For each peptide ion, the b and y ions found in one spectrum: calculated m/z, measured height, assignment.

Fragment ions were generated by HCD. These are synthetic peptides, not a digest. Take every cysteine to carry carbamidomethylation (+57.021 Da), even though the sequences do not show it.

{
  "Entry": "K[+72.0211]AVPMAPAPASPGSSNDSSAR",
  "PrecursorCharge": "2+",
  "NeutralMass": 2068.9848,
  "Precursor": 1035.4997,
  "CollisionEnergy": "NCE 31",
  "peakList": [[175.12, 16, "y(1)"], [272.16, 49, "b(2)"], [371.23, 100, "b(3)"], [420.22, 7, "y(4)"], [468.28, 9, "b(4)"], [489.22, 1, "y(10)²⁺"], [532.73, 2, "y(11)²⁺"], [599.32, 10, "b(5)"], [616.78, 2, "y(13)²⁺"], [652.30, 2, "y(14)²⁺"], [670.36, 17, "b(6)"], [700.82, 16, "y(15)²⁺"], [736.34, 10, "y(16)²⁺"], [838.45, 3, "b(8)"], [850.39, 36, "y(18)²⁺"], [935.44, 2, "y(20)²⁺"], [935.50, 2, "b(9)"], [948.44, 9, "b(20)²⁺"], [977.43, 35, "y(10)"], [1064.46, 11, "y(11)"], [1093.57, 4, "b(11)"], [1135.50, 9, "y(12)"], [1232.55, 51, "y(13)"], [1400.64, 96, "y(15)"], [1471.68, 7, "y(16)"], [1699.77, 32, "y(18)"]]
}

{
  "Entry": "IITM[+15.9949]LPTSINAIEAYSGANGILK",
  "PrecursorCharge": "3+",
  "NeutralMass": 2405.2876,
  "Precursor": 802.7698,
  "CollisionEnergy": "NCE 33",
  "peakList": [[147.11, 16, "y(1)"], [187.14, 3, "y(3)²⁺"], [227.18, 24, "b(2)"], [260.20, 24, "y(2)"], [328.22, 10, "b(3)"], [373.28, 4, "y(3)"], [430.30, 23, "y(4)"], [475.26, 45, "b(4)"], [497.27, 1, "y(10)²⁺"], [544.35, 19, "y(5)"], [588.34, 54, "b(5)"], [615.38, 14, "y(6)"], [672.40, 74, "y(7)"], [685.40, 5, "b(6)"], [759.44, 100, "y(8)"], [786.44, 11, "b(7)"], [873.48, 30, "b(8)"], [909.98, 2, "y(18)²⁺"], [922.50, 93, "y(9)"], [986.56, 17, "b(9)"], [993.54, 77, "y(10)"], [1100.60, 15, "b(10)"], [1122.58, 96, "y(11)"], [1171.64, 51, "b(11)"], [1235.66, 20, "y(12)"], [1284.72, 3, "b(12)"], [1306.70, 6, "y(13)"], [1420.74, 4, "y(14)"], [1484.80, 1, "b(14)"]]
}

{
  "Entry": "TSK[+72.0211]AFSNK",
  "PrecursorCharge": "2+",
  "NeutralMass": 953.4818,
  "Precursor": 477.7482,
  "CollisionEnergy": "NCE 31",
  "peakList": [[147.11, 64, "y(1)"], [189.09, 34, "b(2)"], [261.16, 40, "y(2)"], [304.16, 17, "b(5)²⁺"], [348.19, 47, "y(3)"], [383.71, 34, "y(6)²⁺"], [389.20, 15, "b(3)"], [427.22, 29, "y(7)²⁺"], [495.26, 46, "y(4)"], [566.29, 100, "y(5)"], [607.31, 2, "b(5)"], [694.34, 4, "b(6)"], [766.41, 76, "y(6)"], [808.38, 3, "b(7)"], [853.44, 34, "y(7)"]]
}

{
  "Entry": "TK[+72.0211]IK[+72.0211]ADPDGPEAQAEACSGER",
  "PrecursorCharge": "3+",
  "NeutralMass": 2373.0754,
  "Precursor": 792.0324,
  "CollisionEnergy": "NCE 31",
  "peakList": [[175.12, 93, "y(1)"], [302.17, 94, "b(2)"], [361.18, 19, "y(3)"], [401.22, 4, "b(6)²⁺"], [415.26, 85, "b(3)"], [448.22, 20, "y(4)"], [449.75, 3, "b(7)²⁺"], [535.77, 10, "b(9)²⁺"], [584.30, 9, "b(10)²⁺"], [615.37, 100, "b(4)"], [648.82, 4, "b(11)²⁺"], [681.29, 44, "y(13)²⁺"], [686.41, 43, "b(5)"], [801.44, 58, "b(6)"], [848.41, 2, "b(15)²⁺"], [879.36, 2, "y(8)"], [883.93, 1, "b(16)²⁺"], [898.49, 1, "b(7)"], [963.94, 1, "b(17)²⁺"], [1013.51, 14, "b(8)"], [1070.54, 44, "b(9)"], [1137.02, 6, "y(20)²⁺"], [1296.63, 2, "b(11)"], [1361.58, 5, "y(13)"], [1367.67, 9, "b(12)"], [1495.73, 4, "b(13)"], [1759.72, 2, "y(17)"]]
}

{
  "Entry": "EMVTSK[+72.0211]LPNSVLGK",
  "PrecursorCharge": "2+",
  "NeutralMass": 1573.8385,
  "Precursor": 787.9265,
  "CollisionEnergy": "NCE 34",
  "peakList": [[147.11, 48, "y(1)"], [204.13, 37, "y(2)"], [261.09, 32, "b(2)"], [317.22, 100, "y(3)"], [360.16, 8, "b(3)"], [416.29, 27, "y(4)"], [503.32, 35, "y(5)"], [714.41, 66, "y(7)"], [827.50, 30, "y(8)"], [1114.65, 14, "y(10)"], [1215.69, 30, "y(11)"]]
}

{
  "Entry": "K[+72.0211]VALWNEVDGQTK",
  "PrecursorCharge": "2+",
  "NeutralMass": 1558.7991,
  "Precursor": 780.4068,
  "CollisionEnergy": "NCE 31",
  "peakList": [[147.11, 40, "y(1)"], [248.16, 3, "y(2)"], [300.19, 72, "b(2)"], [371.23, 100, "b(3)"], [376.22, 4, "y(3)"], [433.24, 42, "y(4)"], [457.24, 4, "b(7)²⁺"], [484.31, 13, "b(4)"], [538.75, 5, "y(9)²⁺"], [548.27, 16, "y(5)"], [564.29, 19, "b(9)²⁺"], [647.34, 19, "y(6)"], [670.39, 3, "b(5)"], [776.38, 20, "y(7)"], [784.44, 1, "b(6)"], [890.42, 33, "y(8)"], [1012.55, 1, "b(8)"], [1076.50, 42, "y(9)"], [1127.57, 3, "b(9)"], [1260.62, 56, "y(11)"], [1359.69, 10, "y(12)"]]
}

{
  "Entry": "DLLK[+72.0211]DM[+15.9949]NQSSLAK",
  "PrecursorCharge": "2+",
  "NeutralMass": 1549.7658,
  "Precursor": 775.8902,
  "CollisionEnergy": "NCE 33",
  "peakList": [[147.11, 32, "y(1)"], [218.15, 30, "y(2)"], [229.12, 100, "b(2)"], [331.23, 14, "y(3)"], [342.20, 16, "b(3)"], [418.27, 21, "y(4)"], [505.30, 26, "y(5)"], [542.32, 3, "b(4)"], [605.29, 15, "y(10)²⁺"], [633.36, 9, "y(6)"], [661.83, 4, "y(11)²⁺"], [747.40, 22, "y(7)"], [894.43, 22, "y(8)"], [1009.46, 83, "y(9)"], [1209.58, 42, "y(10)"], [1220.55, 4, "b(10)"], [1322.66, 9, "y(11)"]]
}

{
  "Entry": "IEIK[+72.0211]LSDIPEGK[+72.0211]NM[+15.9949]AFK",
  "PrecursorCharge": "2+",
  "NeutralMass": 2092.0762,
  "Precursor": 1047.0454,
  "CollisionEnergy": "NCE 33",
  "peakList": [[147.11, 11, "y(1)"], [243.13, 49, "b(2)"], [294.18, 4, "y(2)"], [356.22, 25, "b(3)"], [556.33, 37, "b(4)"], [626.30, 14, "y(5)"], [669.42, 9, "b(5)"], [871.48, 11, "b(7)"], [883.43, 12, "y(7)"], [984.56, 6, "b(8)"], [1012.48, 5, "y(8)"], [1109.53, 100, "y(9)"], [1222.61, 15, "y(10)"], [1337.64, 6, "y(11)"], [1424.67, 19, "y(12)"], [1537.76, 19, "y(13)"]]
}